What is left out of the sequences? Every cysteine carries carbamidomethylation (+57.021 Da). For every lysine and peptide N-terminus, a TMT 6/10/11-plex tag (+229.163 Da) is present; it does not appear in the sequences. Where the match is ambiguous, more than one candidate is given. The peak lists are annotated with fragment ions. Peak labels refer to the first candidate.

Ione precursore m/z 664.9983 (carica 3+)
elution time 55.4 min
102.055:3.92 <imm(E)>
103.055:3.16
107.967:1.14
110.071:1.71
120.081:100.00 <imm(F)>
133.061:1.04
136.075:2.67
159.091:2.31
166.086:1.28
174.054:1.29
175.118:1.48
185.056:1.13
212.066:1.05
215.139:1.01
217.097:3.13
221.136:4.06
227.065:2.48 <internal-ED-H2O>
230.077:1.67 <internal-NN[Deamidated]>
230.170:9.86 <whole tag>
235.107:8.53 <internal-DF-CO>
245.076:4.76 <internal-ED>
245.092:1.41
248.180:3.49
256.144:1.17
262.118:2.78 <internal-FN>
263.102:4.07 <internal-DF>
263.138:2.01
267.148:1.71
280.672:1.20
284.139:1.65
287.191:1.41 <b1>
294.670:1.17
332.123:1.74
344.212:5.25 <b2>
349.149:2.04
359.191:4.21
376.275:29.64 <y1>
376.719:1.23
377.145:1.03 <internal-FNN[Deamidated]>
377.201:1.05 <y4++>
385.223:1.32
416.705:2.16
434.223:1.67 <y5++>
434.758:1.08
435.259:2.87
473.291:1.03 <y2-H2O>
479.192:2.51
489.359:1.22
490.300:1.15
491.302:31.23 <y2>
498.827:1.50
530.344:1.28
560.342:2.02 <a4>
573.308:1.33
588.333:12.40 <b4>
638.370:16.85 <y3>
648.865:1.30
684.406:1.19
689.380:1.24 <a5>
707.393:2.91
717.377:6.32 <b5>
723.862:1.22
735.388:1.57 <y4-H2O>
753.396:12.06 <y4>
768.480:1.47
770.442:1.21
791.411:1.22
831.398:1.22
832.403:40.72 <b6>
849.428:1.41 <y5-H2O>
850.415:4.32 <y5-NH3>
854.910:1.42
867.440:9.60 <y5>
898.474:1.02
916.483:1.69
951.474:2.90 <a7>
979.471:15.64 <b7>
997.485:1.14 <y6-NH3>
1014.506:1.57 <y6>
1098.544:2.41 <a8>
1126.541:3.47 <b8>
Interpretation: GGPFEDFFNN[Deamidated]FDK 98%
Monoisotopic mass: 1991.9671 Da
Matched intensity: 81%
Bonds covered: 11 of 12
From protein: Probable periplasmic serine endoprotease DegP-like (DQK91_11640, A0A6P1ZI47)
Position in protein: 72-84
Taxon: Oceanidesulfovibrio marinus
Precursor neutral mass: 1991.973 Da
Order not shown by the fragments: P3-F4

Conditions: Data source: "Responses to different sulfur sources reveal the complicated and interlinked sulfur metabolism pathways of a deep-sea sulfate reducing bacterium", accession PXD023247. The sample material stems from Oceanidesulfovibrio marinus. A sulfate-reducing bacterium isolated from deep-sea cold seep sediment was grown in sulfate-reducing medium with different added sulfur sources (sulfate, thiosulfate, sulfite, sulfide) or incubated in situ at a cold seep versus the laboratory, and its proteome was compared by TMT-labelled quantitative proteomics. The runs are high-pH reverse-phase fractions of a pooled TMT-labelled peptide mixture. Experimental condition: run type: fraction series; strain: CS1; material: cells. The enzyme used for digestion was trypsin. Instrument = Q Exactive Plus; fragmentation = HCD.